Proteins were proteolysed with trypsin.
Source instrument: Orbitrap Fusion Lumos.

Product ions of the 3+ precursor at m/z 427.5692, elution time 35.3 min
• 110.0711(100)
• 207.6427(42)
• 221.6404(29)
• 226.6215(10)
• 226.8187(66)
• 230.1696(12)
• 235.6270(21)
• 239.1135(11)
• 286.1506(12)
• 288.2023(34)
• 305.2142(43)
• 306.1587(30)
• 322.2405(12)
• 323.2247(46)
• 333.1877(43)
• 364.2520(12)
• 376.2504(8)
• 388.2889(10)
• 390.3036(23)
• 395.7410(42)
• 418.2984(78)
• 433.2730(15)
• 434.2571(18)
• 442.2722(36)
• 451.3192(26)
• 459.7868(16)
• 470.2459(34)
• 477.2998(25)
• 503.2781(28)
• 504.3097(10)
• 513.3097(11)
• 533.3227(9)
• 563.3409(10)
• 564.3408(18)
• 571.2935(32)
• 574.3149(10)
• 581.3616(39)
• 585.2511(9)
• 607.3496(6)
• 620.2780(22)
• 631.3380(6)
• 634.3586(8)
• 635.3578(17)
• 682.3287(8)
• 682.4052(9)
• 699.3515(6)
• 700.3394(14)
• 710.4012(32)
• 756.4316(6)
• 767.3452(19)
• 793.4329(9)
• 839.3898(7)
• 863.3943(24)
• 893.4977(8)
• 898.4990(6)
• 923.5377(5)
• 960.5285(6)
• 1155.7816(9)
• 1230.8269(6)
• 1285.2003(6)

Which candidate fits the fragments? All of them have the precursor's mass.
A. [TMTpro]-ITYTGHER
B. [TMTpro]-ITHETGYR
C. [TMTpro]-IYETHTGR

Answer: C ([TMTpro]-IYETHTGR). Matched b and y ions per candidate: 3 for A, 2 for B and 10 for C.

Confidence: high, 99%
Peak assignments:
m/z 333.1877: y3
m/z 470.2459: y4
m/z 235.6270: y4²⁺
m/z 571.2935: y5
m/z 286.1506: y5²⁺
m/z 700.3394: y6
m/z 863.3943: y7
m/z 418.2984: b1
m/z 581.3616: b2
m/z 710.4012: b3
m/z 226.6215: y4-H2O²⁺
m/z 682.3287: y6-H2O
m/z 793.4329: b4-H2O
m/z 390.3036: a1
m/z 682.4052: a3
m/z 110.0711: imm(H)
m/z 305.2142: intact tag